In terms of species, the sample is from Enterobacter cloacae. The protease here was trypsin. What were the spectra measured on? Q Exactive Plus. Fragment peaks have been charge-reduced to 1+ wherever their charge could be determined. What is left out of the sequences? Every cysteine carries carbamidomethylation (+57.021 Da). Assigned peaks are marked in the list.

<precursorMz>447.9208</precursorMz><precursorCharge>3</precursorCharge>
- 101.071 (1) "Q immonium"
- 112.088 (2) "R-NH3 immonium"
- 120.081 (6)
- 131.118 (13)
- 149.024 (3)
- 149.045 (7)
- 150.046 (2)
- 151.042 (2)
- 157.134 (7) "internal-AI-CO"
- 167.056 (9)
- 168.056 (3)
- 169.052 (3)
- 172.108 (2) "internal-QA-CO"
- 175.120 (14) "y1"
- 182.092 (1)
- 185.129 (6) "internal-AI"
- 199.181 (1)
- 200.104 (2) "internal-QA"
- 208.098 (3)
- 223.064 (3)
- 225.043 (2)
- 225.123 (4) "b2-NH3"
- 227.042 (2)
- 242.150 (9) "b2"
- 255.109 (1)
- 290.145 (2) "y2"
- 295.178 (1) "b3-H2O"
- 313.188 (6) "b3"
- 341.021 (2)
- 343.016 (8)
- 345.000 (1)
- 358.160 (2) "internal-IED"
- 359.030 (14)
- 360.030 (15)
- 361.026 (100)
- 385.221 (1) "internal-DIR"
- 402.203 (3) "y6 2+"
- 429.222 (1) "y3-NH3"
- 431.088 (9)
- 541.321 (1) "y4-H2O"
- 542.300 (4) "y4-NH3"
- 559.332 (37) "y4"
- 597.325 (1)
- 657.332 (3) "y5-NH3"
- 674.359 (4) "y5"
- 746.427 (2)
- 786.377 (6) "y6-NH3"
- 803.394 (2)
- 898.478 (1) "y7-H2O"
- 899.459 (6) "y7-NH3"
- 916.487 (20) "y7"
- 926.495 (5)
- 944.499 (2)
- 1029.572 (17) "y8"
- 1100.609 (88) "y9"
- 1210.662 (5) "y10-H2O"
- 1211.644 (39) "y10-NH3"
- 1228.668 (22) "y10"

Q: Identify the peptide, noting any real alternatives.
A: IQAIIEDIRDR (prob. 0.99)

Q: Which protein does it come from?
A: Protein translocase subunit SecA (secA, A0A6S5JML9), residues 435 to 445.

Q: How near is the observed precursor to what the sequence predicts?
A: With a calculated m/z of 447.9210, the error comes to -0.5 ppm.